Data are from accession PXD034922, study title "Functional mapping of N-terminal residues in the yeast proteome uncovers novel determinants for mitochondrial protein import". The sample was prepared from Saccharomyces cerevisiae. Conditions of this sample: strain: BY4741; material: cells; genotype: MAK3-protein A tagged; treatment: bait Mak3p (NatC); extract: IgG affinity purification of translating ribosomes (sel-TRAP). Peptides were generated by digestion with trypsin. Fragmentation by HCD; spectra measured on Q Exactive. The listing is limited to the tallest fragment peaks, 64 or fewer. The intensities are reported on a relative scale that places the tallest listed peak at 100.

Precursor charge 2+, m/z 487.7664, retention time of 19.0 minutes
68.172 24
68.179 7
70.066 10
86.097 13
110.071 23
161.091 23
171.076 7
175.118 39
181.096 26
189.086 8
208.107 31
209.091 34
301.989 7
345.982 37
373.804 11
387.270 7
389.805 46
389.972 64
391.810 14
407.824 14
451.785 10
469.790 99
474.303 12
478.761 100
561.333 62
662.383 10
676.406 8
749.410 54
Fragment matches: 175.118 y1 | 387.270 y3 | 474.303 y4 | 561.333 y5 | 662.383 y6 | 749.410 y7 | 208.107 b2-H2O | 209.091 b2-NH3 | 478.761 parent-H2O++ | 161.091 internal-ST-CO | 171.076 internal-ST-H2O | 189.086 internal-ST | 70.066 Imm-P | 86.097 Imm-L/I
Peptide candidates:
1) QPSTSSLVR (confidence 99%)
Modified residues: none | Elemental formula: C40H71N13O15 | Mass error: -1.0 ppm | Backbone bonds with an ion: 6 of 8 | Source protein: rRNA biogenesis protein RRP5 (RRP5, Q05022) | Taxon: Saccharomyces cerevisiae | Order not shown by the fragments: Q1-P2, L7-V8